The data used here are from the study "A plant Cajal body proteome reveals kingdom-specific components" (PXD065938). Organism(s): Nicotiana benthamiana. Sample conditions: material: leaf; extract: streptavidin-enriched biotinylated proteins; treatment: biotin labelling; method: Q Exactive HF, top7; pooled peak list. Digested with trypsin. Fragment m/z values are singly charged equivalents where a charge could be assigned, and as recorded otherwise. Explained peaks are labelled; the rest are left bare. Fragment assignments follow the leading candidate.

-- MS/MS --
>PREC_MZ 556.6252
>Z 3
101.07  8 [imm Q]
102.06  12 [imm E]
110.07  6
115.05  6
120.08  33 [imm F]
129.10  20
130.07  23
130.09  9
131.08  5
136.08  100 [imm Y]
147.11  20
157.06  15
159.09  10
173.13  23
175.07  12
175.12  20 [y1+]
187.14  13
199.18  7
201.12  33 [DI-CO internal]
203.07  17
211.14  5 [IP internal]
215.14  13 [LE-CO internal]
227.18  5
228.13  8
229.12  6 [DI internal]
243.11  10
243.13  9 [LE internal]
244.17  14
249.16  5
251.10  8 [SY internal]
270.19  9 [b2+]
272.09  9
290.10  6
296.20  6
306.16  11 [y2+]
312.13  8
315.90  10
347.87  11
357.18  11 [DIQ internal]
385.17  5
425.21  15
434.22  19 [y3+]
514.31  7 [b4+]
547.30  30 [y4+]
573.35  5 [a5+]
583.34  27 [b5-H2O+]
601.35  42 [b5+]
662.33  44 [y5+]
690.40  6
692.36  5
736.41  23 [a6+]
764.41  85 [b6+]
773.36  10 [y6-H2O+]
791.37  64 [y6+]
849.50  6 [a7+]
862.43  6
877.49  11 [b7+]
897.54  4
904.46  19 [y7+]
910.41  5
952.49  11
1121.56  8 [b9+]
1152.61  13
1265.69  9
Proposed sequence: RIPFSYLEDIQMR
Estimated confidence: very strong
Mods: none
Molecular formula: C75H118N20O21S
Theoretical neutral mass: 1666.8501 Da
Mass error: +2.2 ppm
Intensity explained: 65%
Bond coverage: 10 of 12
Stretches of unproven order: R1-I2, P3-F4